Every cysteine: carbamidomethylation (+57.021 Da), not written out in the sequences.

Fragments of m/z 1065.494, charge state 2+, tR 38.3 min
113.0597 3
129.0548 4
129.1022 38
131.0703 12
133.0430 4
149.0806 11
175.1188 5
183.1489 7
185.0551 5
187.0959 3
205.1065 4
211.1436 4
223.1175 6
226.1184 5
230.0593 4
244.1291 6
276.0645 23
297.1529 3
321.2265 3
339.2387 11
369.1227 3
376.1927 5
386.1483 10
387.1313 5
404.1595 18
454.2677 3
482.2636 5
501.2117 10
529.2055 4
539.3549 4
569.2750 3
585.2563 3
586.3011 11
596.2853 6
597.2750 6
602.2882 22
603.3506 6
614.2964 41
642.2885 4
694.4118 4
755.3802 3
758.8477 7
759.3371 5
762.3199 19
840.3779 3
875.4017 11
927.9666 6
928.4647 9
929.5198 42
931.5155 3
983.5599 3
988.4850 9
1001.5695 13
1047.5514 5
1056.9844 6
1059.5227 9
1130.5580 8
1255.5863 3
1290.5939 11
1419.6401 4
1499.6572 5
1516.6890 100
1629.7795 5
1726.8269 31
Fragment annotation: 175.1188 is y1 +R; 376.1927 is y3 +NS; 602.2882 is y5 +PE; 762.3199 is y6 +C; 875.4017 is y7 +L; 988.4850 is y8 +L; 1059.5227 is y9 +A; 1130.5580 is y10 +A; 1290.5939 is y11 +C; 1419.6401 is y12 +E; 1516.6890 is y13 +P; 758.8477 is y13^2; 1629.7795 is y14 +I; 1726.8269 is y15 +P; 927.9666 is y16^2 +K; 276.0645 is b2 +CD; 404.1595 is b3 +K; 501.2117 is b4 +P; 614.2964 is b5 +I; 1255.5863 is b11; 585.2563 is y5-NH3; 1499.6572 is y13-NH3; 386.1483 is b3-H2O; 387.1313 is b3-NH3; 596.2853 is b5-H2O; 597.2750 is b5-NH3; 133.0430 is a1; 586.3011 is a5; 1056.9844 is p-NH3^2; 183.1489 is int PI-CO; 211.1436 is int PI; 244.1291 is int DK; 339.2387 is int KPI; 454.2677 is int DKPI; 529.2055 is int PECAA; 642.2885 is int PECAAL; 928.4647 is y16^2 13C
First choice: CDKPIPECAALLCPENSR (prob. 99%)
Chemical formula: C87H144N26O30S3
Intensity explained: 69%
From protein: Stabilin-2 (STAB2, Q8WWQ8)
Stretches of unproven order: C1-D2, P14-E15, N16-S17

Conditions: The sample was taken from Homo sapiens. Experimental condition: material: cultured cells incubated with human plasma; treatment: human plasma and biotin (TurboID proximity labeling); extract: streptavidin pull-down of biotinylated proteins. The digesting enzyme was trypsin. Note that the data were acquired on Q Exactive with HCD fragmentation.